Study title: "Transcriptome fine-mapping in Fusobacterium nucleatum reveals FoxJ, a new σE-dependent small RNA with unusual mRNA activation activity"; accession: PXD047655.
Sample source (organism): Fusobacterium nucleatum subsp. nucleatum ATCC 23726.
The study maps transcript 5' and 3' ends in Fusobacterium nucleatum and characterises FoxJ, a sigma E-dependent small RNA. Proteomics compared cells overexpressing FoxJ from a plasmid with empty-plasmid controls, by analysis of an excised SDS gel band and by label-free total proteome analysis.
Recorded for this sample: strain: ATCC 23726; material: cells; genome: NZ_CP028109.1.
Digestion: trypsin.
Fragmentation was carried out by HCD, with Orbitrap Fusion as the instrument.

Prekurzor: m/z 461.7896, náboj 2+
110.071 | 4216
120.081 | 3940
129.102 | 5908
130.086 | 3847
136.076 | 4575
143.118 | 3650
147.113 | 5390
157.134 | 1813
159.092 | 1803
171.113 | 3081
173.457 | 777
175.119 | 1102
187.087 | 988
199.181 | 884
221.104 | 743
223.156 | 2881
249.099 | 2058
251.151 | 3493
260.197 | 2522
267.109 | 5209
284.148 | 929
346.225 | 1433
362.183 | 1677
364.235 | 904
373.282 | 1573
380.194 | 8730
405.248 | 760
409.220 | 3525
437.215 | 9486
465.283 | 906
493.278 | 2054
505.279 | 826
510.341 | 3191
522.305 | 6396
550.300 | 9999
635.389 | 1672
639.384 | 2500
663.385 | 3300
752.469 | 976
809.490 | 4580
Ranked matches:
1) LGLEHILK [99%]
Chemical formula: C43H75N11O11; Precursor error: -0.1 ppm; Matched intensity: 70%; Bond coverage: 7 of 7; From protein: DNA polymerase III subunit gamma/tau (dnaX, D5RCU7); Protein's organism: Fusobacterium nucleatum; Neutral mass: 921.565 Da; Order taken from the database: none
Labelled peaks:
imm(H) 110.071
y1-H2O+ 129.102
y1-NH3+ 130.086
a2+ 143.118
y1+ 147.113
b2+ 171.113
y2+ 260.197
internal-LEH-H2O 362.183
internal-HIL 364.235
y3+ 373.282
internal-LEH 380.194
y7++ 405.248
internal-GLEH 437.215
internal-LEHI 493.278
y4+ 510.341
a5+ 522.305
b5+ 550.300
a6+ 635.389
y5+ 639.384
b6+ 663.385
y6+ 752.469
y7+ 809.490